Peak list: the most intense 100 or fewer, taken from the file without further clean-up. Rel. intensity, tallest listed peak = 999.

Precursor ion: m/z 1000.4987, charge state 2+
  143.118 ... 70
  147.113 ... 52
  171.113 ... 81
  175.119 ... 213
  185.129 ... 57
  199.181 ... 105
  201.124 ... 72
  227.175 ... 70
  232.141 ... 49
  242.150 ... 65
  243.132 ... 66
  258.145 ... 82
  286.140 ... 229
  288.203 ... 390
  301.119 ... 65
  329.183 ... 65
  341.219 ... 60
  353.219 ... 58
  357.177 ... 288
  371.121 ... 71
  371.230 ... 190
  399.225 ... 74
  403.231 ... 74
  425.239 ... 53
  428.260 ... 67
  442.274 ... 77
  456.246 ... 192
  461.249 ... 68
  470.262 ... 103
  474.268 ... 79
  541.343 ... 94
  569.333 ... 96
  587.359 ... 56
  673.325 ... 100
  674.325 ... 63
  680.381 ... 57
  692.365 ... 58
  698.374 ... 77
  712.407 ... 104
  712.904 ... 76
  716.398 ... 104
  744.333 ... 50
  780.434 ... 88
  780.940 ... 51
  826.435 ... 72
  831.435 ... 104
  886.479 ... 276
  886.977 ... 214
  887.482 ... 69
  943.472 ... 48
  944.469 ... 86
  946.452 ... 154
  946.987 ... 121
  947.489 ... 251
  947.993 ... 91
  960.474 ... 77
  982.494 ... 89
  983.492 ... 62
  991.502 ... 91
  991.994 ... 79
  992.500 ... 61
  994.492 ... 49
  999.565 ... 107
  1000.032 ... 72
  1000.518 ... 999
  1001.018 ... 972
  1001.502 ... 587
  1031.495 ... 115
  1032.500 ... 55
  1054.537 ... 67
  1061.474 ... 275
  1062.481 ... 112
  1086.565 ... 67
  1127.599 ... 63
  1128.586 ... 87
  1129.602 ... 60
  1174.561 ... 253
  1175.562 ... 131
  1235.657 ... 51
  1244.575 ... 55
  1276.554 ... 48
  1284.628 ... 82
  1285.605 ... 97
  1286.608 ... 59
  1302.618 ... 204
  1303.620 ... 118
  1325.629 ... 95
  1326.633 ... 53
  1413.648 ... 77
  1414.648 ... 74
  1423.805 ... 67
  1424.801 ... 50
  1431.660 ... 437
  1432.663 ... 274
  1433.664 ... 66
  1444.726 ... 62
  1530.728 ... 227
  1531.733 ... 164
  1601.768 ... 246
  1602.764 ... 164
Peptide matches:
1) LN[Deamidated]GIAVEQLDDDELADLR | 95%
PTMs: deamidation on N2
Calculated mass: 1998.9746 Da
Cleavages seen: 14 of 17
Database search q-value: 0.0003
Order taken from the database: L1-G3
Peak assignments: 143.118: GI-CO internal; 171.113: GI internal; 175.119: y(1); 185.129: IA internal; 201.124: a(2); 242.150: QL internal; 243.132: EL internal; 258.145: a(3); 286.140: b(3); 288.203: y(2); 341.219: GIAV internal; 357.177: VEQ internal; 371.230: a(4); 399.225: b(4); 403.231: y(3); 470.262: b(5); 474.268: y(4); 569.333: b(6); 698.374: b(7); 716.398: y(6); 826.435: b(8); 946.452: y(8); 991.502: precursor-H2O 2+; 1054.537: b(10); 1061.474: y(9); 1062.481: y(9) isotope; 1174.561: y(10); 1175.562: y(10) isotope; 1285.605: y(11)-NH3; 1286.608: y(11)-NH3 isotope; 1302.618: y(11); 1303.620: y(11) isotope; 1413.648: b(13); 1414.648: b(13) isotope; 1431.660: y(12); 1432.663: y(12) isotope; 1433.664: y(12) 2nd isotope; 1530.728: y(13); 1531.733: y(13) isotope; 1601.768: y(14); 1602.764: y(14) isotope

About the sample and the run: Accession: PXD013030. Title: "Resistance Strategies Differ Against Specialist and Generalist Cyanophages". Digestion protease: trypsin. Spectra from Q Exactive, fragmentation method HCD.